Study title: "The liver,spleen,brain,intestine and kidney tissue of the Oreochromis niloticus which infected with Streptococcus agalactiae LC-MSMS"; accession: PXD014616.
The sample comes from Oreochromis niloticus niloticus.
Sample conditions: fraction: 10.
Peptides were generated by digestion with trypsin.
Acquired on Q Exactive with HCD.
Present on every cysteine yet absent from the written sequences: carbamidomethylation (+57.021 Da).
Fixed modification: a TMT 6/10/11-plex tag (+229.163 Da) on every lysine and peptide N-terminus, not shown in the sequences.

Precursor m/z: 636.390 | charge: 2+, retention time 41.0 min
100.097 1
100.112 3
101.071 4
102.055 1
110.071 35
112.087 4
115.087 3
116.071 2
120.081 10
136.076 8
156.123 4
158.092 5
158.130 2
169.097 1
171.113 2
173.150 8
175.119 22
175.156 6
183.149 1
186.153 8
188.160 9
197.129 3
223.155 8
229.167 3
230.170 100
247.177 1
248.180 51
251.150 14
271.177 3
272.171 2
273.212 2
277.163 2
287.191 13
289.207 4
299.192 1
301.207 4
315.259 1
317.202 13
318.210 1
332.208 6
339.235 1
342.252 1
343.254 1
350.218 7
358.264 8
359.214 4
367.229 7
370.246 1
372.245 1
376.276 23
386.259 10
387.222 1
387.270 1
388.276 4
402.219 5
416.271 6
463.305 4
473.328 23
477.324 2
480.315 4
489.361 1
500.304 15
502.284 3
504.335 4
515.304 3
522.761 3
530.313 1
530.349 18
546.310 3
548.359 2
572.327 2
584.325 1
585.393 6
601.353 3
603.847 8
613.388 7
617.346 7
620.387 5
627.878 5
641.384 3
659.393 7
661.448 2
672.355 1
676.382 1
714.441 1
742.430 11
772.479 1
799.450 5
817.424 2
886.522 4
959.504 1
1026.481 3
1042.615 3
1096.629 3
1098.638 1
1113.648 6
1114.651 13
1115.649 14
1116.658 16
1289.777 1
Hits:
1. GVNIEGPK (prob. 99%)
PTMs: only the fixed ones
Formula: C51[13C]8H100N12[15N]2O16
Calculated mass: 1270.7651 Da
Backbone bonds with an ion: 7 of 7
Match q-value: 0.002
Protein match: AHNAK nucleoprotein (AHNAK, A0A669F3B5)
Protein's organism: Oreochromis niloticus
Order taken from the database: none
Marked peaks: whole tag 230.17; y2 473.33; y1 376.28; y3 530.35; b3 500.30; b1 287.19; b5 742.43; b2 386.26; a2 358.26; b4 613.39; y4 659.39; a4 585.39; b6 799.45; precursor-NH3^2 627.88; y6 886.52; y4-H2O 641.38; y5 772.48; E immonium 102.06